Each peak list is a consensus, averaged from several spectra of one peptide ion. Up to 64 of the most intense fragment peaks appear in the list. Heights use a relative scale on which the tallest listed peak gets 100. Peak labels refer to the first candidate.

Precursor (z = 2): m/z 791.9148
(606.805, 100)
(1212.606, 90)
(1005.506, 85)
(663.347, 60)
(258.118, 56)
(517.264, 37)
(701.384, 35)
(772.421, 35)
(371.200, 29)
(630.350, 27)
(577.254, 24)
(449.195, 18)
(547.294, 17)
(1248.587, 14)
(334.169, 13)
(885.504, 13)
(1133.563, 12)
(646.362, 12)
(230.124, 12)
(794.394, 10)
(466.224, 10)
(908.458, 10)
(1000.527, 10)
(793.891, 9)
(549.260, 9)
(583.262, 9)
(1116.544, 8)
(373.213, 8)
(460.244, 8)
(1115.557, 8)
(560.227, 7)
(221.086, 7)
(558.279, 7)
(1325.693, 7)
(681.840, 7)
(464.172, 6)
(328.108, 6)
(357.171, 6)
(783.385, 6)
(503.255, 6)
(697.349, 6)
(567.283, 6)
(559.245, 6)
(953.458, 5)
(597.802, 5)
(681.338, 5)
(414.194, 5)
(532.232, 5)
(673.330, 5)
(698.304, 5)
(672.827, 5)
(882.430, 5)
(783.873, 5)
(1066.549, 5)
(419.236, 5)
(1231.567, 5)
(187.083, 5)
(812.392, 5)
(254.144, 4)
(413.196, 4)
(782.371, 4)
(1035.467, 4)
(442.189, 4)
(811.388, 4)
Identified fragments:
- 373.21: y3 +PTR
- 460.24: y4 +S
- 517.26: y5 +G
- 630.35: y6 +L
- 701.38: y7 +A
- 772.42: y8 +A
- 885.50: y9 +L
- 1000.53: y10 +D
- 1115.56: y11 +D
- 558.28: y11(2+)
- 1212.61: y12 +P
- 606.81: y12(2+)
- 1325.69: y13 +L
- 663.35: y13(2+)
- 258.12: b2 +AW
- 371.20: b3 +L
- 698.30: b6 +PDD
- 811.39: b7 +L
- 882.43: b8 +A
- 953.46: b9 +A
- 1066.55: b10 +L
- 597.80: y12-H2O(2+)
- 230.12: a2
- 783.39: p-NH3(2+)
- 328.11: PDD internal
- 583.26: PDDLAA internal
- 783.87: p-NH3(2+)+i
- 1116.54: y11+i
Peptide matches:
  AWLPDDLAALGSPTR | 0.99
Modified residues: none | Formula: C71H111N19O22 | Calculated monoisotopic mass: 1581.8151 Da | Share of listed intensity explained: 62% | Cleavages seen: 11 of 14 | Stretches of unproven order: A1-W2, P13-R15

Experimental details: The material is from Zea mays. The experiment used CID for fragmentation.